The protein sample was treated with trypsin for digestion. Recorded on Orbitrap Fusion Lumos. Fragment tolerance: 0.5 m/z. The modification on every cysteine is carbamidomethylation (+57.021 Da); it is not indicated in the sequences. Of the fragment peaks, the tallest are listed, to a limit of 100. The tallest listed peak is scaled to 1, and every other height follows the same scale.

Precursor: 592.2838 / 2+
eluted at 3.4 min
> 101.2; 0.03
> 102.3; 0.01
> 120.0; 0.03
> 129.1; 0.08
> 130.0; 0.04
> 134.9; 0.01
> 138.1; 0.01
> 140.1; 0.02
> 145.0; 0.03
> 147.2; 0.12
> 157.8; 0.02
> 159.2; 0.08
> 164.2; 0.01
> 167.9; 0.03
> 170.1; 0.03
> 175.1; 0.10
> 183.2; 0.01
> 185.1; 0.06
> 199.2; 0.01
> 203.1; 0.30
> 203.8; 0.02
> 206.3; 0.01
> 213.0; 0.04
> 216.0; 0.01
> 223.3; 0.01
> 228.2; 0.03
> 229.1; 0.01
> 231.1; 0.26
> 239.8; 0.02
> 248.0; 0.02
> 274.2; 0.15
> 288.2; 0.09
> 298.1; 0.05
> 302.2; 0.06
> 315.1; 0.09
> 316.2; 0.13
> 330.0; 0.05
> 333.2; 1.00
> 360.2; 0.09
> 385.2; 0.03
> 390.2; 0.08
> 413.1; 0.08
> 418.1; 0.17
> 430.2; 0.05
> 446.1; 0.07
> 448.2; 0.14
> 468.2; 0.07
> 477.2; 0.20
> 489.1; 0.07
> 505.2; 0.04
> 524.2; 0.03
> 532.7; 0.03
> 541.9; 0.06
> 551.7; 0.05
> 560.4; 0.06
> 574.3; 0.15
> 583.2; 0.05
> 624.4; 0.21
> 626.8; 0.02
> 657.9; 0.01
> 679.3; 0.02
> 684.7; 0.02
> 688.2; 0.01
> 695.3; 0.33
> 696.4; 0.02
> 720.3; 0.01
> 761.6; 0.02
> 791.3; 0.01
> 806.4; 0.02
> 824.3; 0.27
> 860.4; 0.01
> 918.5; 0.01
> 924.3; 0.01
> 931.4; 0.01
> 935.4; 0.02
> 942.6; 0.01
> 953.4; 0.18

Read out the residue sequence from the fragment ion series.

The precursor ion at m/z 592.2838 carries charge 2+, so its neutral mass is 1182.553 Da.

y series read C-terminus first; origin at water plus a proton (19.018):
y1 175.1: +156.1 = R
y3 390.2: +215.1 = a gap that could be K/Q + S, or N + T
y4 477.2: +87.0 = S
y5 624.4: +147.2 = F
y6 695.3: +70.9 = A
y7 824.3: +129.0 = E
y8 953.4: +129.1 = E
Going from the last y ion to the whole peptide (MH+): 230.2 = a gap that could be D + D, or E + T, or M + V

b ions, from the N-terminus, starting at a proton (1.007):
b2 231.1: +230.1 = a gap that could be D + D, or E + T, or M + V
b3 360.2: +129.1 = E
b4 489.1: +128.9 = E

Sequence with mass gaps: {230.1}EEAFS{215.1}R.

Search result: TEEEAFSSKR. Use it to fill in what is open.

The gap of 230.1 is TE, calculated 230.090.
The gap of 215.1 is SK, calculated 215.127.
Calculated mass 1182.552 Da; observed 1182.553 Da.

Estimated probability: 99%
Peak labels: 120.0 -> imm F; 175.1 -> y1; 203.1 -> a2; 213.0 -> b2-18; 231.1 -> b2; 360.2 -> b3; 390.2 -> y3; 477.2 -> y4; 489.1 -> b4; 541.9 -> y9^2; 583.2 -> precursor-18^2; 624.4 -> y5; 679.3 -> a6; 695.3 -> y6; 696.4 -> y6 isotope; 806.4 -> y7-18; 824.3 -> y7; 935.4 -> y8-18; 953.4 -> y8